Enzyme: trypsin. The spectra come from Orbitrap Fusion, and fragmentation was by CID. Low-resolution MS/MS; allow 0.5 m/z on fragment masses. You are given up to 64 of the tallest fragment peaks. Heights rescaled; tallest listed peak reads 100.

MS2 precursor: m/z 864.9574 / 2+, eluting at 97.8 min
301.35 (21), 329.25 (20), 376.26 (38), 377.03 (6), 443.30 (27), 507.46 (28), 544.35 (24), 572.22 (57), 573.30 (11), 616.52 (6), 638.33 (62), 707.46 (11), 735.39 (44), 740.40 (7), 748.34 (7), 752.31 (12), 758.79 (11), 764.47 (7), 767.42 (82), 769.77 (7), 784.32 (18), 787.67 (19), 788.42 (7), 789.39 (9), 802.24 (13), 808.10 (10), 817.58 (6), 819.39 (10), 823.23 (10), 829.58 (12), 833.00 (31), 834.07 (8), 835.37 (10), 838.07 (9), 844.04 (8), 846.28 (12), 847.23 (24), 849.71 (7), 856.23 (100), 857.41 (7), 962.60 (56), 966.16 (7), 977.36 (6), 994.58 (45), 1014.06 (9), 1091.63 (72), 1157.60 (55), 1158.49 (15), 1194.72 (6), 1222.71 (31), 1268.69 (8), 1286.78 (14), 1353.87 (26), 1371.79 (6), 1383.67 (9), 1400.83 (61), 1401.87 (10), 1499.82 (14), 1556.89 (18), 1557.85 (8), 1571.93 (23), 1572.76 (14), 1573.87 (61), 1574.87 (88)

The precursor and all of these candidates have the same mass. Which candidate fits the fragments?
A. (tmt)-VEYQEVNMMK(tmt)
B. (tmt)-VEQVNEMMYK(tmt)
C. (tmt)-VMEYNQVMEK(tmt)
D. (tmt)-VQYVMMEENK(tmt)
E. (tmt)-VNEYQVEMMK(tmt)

E
Compare the matched b and y ions: 10 for A, 5 for B, 8 for C, 5 for D and 16 for E.

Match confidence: secure
Identified fragments:
mz,ion
301.35,a1
329.25,b1
376.26,y1
443.30,b2
507.46,y2
544.35,a3
572.22,b3
573.30,b3 13C
638.33,y3
707.46,a4
735.39,b4
767.42,y4
856.23,precursor-H2O++
962.60,b6
994.58,y6
1091.63,b7
1157.60,y7
1158.49,y7 13C
1194.72,a8
1222.71,b8
1268.69,y8-H2O
1286.78,y8
1383.67,y9-NH3
1400.83,y9
1401.87,y9 13C